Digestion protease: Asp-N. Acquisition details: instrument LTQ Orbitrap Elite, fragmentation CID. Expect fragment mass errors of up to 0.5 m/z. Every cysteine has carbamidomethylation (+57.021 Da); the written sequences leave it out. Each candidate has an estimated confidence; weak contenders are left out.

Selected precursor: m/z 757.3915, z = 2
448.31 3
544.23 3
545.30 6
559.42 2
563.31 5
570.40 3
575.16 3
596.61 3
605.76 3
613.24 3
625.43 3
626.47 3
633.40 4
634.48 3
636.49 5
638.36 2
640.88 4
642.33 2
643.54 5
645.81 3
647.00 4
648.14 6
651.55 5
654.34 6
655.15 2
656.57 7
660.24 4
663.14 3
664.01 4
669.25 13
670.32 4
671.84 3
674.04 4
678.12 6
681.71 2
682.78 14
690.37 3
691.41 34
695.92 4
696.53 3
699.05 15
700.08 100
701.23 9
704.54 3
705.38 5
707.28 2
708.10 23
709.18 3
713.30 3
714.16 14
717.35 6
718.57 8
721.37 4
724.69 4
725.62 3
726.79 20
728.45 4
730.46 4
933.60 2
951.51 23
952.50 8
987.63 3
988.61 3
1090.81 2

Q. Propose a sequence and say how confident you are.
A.
#1 DKYRPQLYSRTS, 99%

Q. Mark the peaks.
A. b4-H2O (545.30) | b4 (563.31) | y5 (613.24) | b5-H2O (642.33) | b5 (660.24) | y11^2 (700.08) | y8 (951.51) | y8 13C (952.50)

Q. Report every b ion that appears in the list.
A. b4 and b5.